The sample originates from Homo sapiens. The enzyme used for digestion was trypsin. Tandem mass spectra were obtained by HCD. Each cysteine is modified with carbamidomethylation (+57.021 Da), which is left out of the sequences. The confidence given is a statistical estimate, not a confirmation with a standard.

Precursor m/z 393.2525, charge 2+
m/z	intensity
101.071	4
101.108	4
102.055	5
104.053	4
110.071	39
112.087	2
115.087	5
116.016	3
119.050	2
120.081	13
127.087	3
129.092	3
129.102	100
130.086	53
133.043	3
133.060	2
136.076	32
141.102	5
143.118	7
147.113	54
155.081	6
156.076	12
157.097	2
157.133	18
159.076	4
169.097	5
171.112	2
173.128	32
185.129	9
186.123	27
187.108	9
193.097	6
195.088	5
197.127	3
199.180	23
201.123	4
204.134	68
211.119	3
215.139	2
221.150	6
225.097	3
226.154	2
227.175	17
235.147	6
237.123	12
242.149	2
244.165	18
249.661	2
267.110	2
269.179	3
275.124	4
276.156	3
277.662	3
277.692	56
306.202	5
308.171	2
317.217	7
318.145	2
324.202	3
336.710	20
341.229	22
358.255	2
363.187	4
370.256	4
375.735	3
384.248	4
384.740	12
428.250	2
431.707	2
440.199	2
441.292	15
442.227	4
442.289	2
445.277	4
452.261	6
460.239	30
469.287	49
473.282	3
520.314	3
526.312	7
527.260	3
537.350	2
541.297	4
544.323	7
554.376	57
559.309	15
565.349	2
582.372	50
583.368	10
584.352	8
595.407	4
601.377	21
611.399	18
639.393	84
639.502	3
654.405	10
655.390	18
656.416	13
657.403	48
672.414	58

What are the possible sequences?
LARQIGK (prob. 99%)

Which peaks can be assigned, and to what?
147.113 y1 | 204.134 y2 | 317.217 y3 | 445.277 y4 | 601.377 y5 | 672.414 y6 | 336.710 y6^2 | 185.129 b2 | 341.229 b3 | 469.287 b4 | 235.147 b4^2 | 582.372 b5 | 639.393 b6 | 129.102 y1-H2O | 130.086 y1-NH3 | 186.123 y2-H2O | 187.108 y2-NH3 | 428.250 y4-NH3 | 584.352 y5-NH3 | 655.390 y6-NH3 | 324.202 b3-NH3 | 452.261 b4-NH3 | 565.349 b5-NH3 | 157.133 a2 | 441.292 a4 | 554.376 a5 | 611.399 a6 | 384.248 precursor-H2O^2 | 384.740 precursor-NH3^2 | 143.118 internal IG-CO | 171.112 internal IG | 242.149 internal QI | 101.071 imm. Q | 101.108 imm. K | 112.087 imm. R-NH3

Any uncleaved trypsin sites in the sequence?
Number missed: 1, directly after R3.

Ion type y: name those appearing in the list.
y1, y2, y3, y4, y5 and y6.

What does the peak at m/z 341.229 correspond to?
Assignment for m/z 341.229: b3, i.e. the first 3 residues (LAR), charge 1+.

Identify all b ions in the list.
b2, b3, b4, b5 and b6.